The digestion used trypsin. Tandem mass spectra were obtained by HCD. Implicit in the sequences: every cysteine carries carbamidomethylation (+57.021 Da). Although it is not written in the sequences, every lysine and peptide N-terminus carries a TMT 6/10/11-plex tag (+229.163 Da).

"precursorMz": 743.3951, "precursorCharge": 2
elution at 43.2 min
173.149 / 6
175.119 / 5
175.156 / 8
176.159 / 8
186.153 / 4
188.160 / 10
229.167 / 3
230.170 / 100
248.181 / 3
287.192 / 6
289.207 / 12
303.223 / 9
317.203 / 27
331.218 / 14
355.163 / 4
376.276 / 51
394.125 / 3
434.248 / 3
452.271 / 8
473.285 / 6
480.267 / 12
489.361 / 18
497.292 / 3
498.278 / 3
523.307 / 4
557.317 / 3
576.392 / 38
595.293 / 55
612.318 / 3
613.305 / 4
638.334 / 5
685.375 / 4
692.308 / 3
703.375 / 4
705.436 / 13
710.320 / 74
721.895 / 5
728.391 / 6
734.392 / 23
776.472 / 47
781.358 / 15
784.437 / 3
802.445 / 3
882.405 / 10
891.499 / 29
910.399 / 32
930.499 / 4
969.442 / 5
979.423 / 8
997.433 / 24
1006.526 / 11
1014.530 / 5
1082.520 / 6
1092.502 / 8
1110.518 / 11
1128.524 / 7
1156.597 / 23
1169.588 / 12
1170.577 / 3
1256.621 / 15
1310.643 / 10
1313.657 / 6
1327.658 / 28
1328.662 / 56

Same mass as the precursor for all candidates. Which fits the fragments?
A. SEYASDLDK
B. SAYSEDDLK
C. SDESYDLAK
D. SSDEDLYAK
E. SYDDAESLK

Option: E; peptide: SYDDAESLK. Matched b and y fragment ions: 5 for A, 8 for B, 4 for C, 4 for D and 16 for E.

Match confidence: 0.99
Ion assignments: y1 376.276, y2 489.361, y3 576.392, y4 705.436, y5 776.472, y6 891.499, y7 1006.526, y8 1169.588, b1 317.203, b2 480.267, b3 595.293, b4 710.320, b5 781.358, b6 910.399, b7 997.433, b8 1110.518, b4-H2O 692.308, b7-H2O 979.423, b8-H2O 1092.502, a1 289.207, a2 452.271, a6 882.405, a7 969.442, a8 1082.520, precursor-H2O++ 734.392, int YDD 394.125, whole tag 230.170
Likely interfering peptide: TPEQVTEIANR (2+, m/z 743.91): y1 175.119, y4 473.285, b3 557.317, b4 685.375, y6 703.375, b5 784.437, y7 802.445, y8 930.499, b7 1014.530, y10 1156.597